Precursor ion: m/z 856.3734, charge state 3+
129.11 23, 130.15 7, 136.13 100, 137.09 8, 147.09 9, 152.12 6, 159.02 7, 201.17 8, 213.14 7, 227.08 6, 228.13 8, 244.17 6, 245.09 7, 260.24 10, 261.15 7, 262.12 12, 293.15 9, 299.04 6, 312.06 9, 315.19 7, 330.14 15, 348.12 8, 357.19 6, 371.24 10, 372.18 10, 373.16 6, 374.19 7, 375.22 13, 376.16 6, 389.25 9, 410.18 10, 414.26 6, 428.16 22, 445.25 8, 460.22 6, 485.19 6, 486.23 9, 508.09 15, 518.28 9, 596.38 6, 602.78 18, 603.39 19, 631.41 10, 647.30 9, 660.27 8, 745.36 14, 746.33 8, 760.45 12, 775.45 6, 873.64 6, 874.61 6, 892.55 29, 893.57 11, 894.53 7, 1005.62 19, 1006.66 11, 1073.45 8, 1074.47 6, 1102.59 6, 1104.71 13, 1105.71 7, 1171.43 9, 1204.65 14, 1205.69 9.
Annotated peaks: y1 = 147.09; y2 = 260.24; y3 = 389.25; y4 = 518.28; y5 = 631.41; y6 = 745.36; y7 = 892.55; y8 = 1005.62; y9 = 1104.71; b4 = 460.22; b6 = 660.27; b7 = 775.45; b10 = 1171.43; y1-H2O = 129.11; y3-H2O = 371.24; y7-H2O = 874.61; b10-H3PO4 = 1073.45; immonium Y = 136.13; y6+i = 746.33; y7+i = 893.57; y8+i = 1006.66; b10-H3PO4+i = 1074.47
Top candidate: SKDEEADS(ph)DNYEVLFNLEELK - fairly high, 90%
Mods: phosphorylation on S8
Molecular formula: C107H164N25O46P
Mass error: -0.6 ppm
Bonds covered: 13 of 20
From protein: Prolyl endopeptidase-like (Prepl, Q8C167)
Protein positions: 130-150
Species: Mus musculus
Observed mass: 2566.098 Da
Order not shown by the fragments: S1-E4, E5-A6, S8-N10, Y11-E12

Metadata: Sample: Mus musculus. Data were collected on Orbitrap Fusion Lumos. The fragment scans are low resolution (about ±0.5 m/z).